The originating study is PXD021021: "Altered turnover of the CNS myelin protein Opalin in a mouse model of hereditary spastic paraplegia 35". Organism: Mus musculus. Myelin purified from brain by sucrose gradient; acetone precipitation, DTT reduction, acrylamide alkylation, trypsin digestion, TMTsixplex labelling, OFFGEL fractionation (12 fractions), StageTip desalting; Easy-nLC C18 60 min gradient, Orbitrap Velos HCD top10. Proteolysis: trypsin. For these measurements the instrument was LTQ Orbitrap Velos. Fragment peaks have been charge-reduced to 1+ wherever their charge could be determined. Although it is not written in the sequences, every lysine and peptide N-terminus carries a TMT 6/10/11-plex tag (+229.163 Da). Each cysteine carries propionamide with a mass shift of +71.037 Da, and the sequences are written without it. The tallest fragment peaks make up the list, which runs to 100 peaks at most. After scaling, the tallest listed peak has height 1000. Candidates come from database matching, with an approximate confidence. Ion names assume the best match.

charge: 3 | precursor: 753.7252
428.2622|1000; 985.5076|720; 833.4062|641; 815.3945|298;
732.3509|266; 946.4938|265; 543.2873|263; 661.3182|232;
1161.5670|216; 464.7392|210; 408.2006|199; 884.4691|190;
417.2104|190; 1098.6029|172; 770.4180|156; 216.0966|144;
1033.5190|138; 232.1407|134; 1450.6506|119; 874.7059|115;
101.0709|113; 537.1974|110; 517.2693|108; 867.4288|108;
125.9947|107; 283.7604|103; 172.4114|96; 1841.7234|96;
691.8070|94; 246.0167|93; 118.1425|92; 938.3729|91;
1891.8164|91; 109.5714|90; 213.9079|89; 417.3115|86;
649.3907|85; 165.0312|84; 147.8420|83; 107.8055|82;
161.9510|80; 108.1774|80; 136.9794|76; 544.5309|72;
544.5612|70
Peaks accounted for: {"imm Q": 101.0709, "internal SQ": 216.0966, "y2": 232.1407, "y4": 428.2622, "y5": 543.2873, "b4": 661.3182, "b5": 732.3509, "y7": 770.4180, "b6-H2O": 815.3945, "b6": 833.4062, "y8-NH3": 867.4288, "y8": 884.4691, "b7": 946.4938, "y9": 985.5076, "b8": 1033.5190, "y10": 1098.6029, "b9": 1161.5670}
Proposed peptide: ACADATLSQITNNIDPVGR
Match probability: 0.99
Modified residues: only the fixed ones | Molecular formula: C91[13C]4H160N27[15N]O33S | Precursor error: +0.4 ppm | Intensity explained: 64% | Cleavages seen: 12 of 18 | Protein: Guanine nucleotide-binding protein G(I)/G(S)/G(T) subunit beta-1 (Gnb1, P62874) | Position in protein: 24-42 | Protein's organism: Mus musculus | Precursor neutral mass: 2258.154 Da | Order not shown by the fragments: A1-D4, N13-I14, P16-V17, G18-R19